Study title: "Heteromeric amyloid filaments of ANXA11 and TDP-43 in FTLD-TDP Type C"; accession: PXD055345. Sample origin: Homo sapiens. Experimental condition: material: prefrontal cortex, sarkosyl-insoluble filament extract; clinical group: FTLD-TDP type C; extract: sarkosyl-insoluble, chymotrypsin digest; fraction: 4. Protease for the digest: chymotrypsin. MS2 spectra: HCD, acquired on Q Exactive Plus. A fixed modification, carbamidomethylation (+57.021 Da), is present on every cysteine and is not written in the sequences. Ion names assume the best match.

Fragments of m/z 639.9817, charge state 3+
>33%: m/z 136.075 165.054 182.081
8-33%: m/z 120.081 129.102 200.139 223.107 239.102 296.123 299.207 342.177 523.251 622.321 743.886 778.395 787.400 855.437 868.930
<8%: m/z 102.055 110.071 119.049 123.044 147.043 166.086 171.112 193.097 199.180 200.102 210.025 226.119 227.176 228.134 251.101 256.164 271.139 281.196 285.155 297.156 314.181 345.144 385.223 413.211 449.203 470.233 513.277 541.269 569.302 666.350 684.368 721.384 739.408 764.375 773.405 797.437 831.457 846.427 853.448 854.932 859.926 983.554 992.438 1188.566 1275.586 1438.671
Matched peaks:
102.055,imm(E)
120.081,imm(F)
136.075,imm(Y)
182.081,y1
200.139,b2
223.107,int(SY-CO)
251.101,int(SY)
281.196,b3-H2O
299.207,b3
345.144,y2
666.350,b8-H2O
684.368,b8
743.886,b14^2
778.395,b15-H2O^2
787.400,b15^2
859.926,b16-H2O^2
868.930,b16^2
992.438,y7
Assignment: AKVSGGPSLEQRFESYY
Estimated probability: 0.99
PTMs: none
Elemental formula: C86H128N22O28
Theoretical neutral mass: 1916.9268 Da
Precursor mass error: -1.9 ppm
Matched intensity: 51%
Bonds covered: 7 of 16
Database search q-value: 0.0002
Organism: Homo sapiens
Measured neutral mass: 1916.923 Da
Stretches of unproven order: A1-K2, S4-S8, L9-E10, Q11-E14